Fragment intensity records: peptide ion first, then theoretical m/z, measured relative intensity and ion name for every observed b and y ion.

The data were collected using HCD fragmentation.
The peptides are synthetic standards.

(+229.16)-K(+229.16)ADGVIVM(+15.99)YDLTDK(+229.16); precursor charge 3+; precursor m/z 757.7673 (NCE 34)
294.218	1	b1^2+
329.736	1	b2^2+
376.276	45	y1
387.250	54	b3^2+
415.760	16	b4^2+
465.295	73	b5^2+
491.303	23	y2
521.837	100	b6^2+
565.784	2	y7^2+
571.371	73	b7^2+
587.428	3	b1
592.350	39	y3
644.889	27	b8^2+
705.434	28	y4
726.420	5	b9^2+
773.492	7	b3
783.934	17	b10^2+
820.461	22	y5
830.514	3	b4
840.476	2	b11^2+
929.582	14	b5
948.513	2	b13^2+
983.525	19	y6
1042.666	10	b6
1130.560	4	y7
1141.734	5	b7
1229.629	2	y8

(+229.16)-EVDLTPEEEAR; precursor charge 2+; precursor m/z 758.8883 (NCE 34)
175.119	68	y1
246.156	72	y2
359.213	54	b1
375.199	23	y3
458.281	19	b2
504.241	28	y4
573.308	100	b3
686.392	33	b4
730.337	25	y6
787.440	68	b5
831.384	12	y7
944.468	48	y8
1013.535	9	b7
1059.495	13	y9
1142.578	7	b8
1158.564	16	y10
1271.620	7	b9
1342.658	6	b10

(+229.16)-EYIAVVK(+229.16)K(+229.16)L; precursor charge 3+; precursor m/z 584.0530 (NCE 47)
359.213	100	b1
423.812	2	y3^2+
473.347	5	y4^2+
489.360	26	y2
522.276	79	b2
522.881	4	y5^2+
558.399	11	y6^2+
614.941	5	y7^2+
631.400	3	b7^2+
635.360	51	b3
696.473	2	y8^2+
706.397	70	b4
805.466	36	b5
846.618	9	y3
904.534	14	b6
945.686	7	y4
1044.755	3	y5
1115.792	8	y6

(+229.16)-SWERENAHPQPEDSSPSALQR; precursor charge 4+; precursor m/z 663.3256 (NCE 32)
175.119	12	y1
303.178	2	y2
317.202	3	b1
336.195	7	y6^2+
394.716	2	b4^2+
413.874	4	b8^3+
416.262	3	y3
446.225	2	b9^3+
459.238	1	b5^2+
487.299	6	y4
488.911	12	b10^3+
503.282	2	b2
516.259	8	b6^2+
551.778	24	b7^2+
574.331	14	y5
593.789	5	y11^2+
602.618	3	b13^3+
620.307	100	b8^2+
632.324	5	b3
668.833	9	b9^2+
671.383	42	y6
732.863	28	b10^2+
758.416	11	y7
845.448	23	y8
845.910	1	b12^2+
903.424	2	b13^2+
917.468	3	b5
960.474	22	y9
1031.511	3	b6
1082.498	2	b17^2+
1089.517	10	y10
1102.548	11	b7
1186.570	42	y11
1239.607	7	b8

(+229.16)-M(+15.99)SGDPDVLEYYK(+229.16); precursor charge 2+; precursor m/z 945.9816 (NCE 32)
376.276	34	y1
377.206	10	b1
464.238	3	b2
521.259	2	b3
539.339	26	y2
636.286	53	b4
702.402	33	y3
831.445	19	y4
848.366	12	b6
944.529	18	y5
947.434	5	b7
1043.597	28	y6
1060.518	4	b8
1158.624	3	y7
1189.561	6	b9
1255.677	100	y8
1370.704	2	y9
1427.726	9	y10
1514.758	9	y11

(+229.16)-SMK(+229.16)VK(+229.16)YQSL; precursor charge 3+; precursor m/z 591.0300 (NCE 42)
132.102	31	y1
219.134	28	y2
317.202	100	b1
347.193	8	y3
403.254	67	b3^2+
448.243	50	b2
452.788	44	b4^2+
631.417	31	b5^2+
712.949	11	b6^2+
727.944	44	y8^2+
776.978	11	b7^2+
805.501	33	b3
867.514	72	y5
904.569	17	b4
966.582	33	y6

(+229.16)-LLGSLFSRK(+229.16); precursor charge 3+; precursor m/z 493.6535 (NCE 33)
310.208	13	y3^2+
343.254	51	b1
376.276	81	y1
456.338	13	b2
512.311	44	y7^2+
513.360	19	b3
552.342	33	b8^2+
568.853	99	y8^2+
600.392	100	b4
619.409	8	y3
713.476	100	b5
860.544	20	b6
1023.615	6	y7

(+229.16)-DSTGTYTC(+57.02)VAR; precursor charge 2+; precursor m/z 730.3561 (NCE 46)
175.119	100	y1
246.156	15	y2
345.197	50	b1
432.229	21	b2
464.221	2	y8^2+
533.277	22	b3
590.298	45	b4
606.303	9	y5
691.346	81	b5
769.366	6	y6
854.409	26	b6
870.414	3	y7
927.435	13	y8
955.457	12	b7
1028.483	4	y9
1115.515	25	y10

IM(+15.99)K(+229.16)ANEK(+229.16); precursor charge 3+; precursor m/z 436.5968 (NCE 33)
261.127	10	b2
309.696	47	b3^2+
345.215	13	b4^2+
376.276	61	y1
402.236	4	b5^2+
505.318	56	y2
524.332	100	y5^2+
597.849	28	y6^2+
619.361	39	y3
690.398	17	y4

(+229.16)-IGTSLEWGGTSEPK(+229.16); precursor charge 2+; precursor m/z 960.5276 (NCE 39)
343.254	18	b1
376.276	10	y1
400.276	10	b2
473.328	100	y2
501.323	12	b3
588.355	20	b4
602.371	5	y3
689.403	7	y4
701.440	13	b5
790.451	3	y5
830.482	34	b6
847.472	5	y6
904.494	12	y7
1016.561	7	b7
1073.583	5	b8
1090.573	10	y8
1130.604	3	b9
1219.616	4	y9
1231.652	2	b10
1318.684	2	b11
1419.732	3	y11
1447.727	5	b12
1577.801	1	y13

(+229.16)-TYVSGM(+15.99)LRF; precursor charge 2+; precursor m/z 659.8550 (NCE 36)
166.086	13	y1
322.187	10	y2
331.218	76	b1
435.271	33	y3
494.281	76	b2
577.315	25	b8^2+
639.328	4	y5
680.382	43	b4
726.360	9	y6
737.403	100	b5
825.429	7	y7
884.439	36	b6
988.492	10	y8
997.523	9	b7

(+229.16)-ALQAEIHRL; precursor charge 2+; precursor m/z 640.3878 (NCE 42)
288.203	14	y2
301.207	51	b1
414.291	23	b2
425.262	23	y3
538.346	20	y4
542.350	35	b3
613.387	32	b4
738.426	11	y6
742.430	100	b5
855.514	33	b6
866.484	24	y7
979.568	17	y8
992.573	9	b7

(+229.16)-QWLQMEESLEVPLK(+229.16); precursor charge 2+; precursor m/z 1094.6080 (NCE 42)
358.229	100	b1
376.276	66	y1
489.360	11	y2
544.308	55	b2
586.413	81	y3
657.392	37	b3
685.481	12	y4
785.451	36	b4
916.491	9	b5
927.608	2	y6
1045.534	7	b6
1174.576	5	b7
1261.608	4	b8
1374.693	2	b9
1503.735	2	b10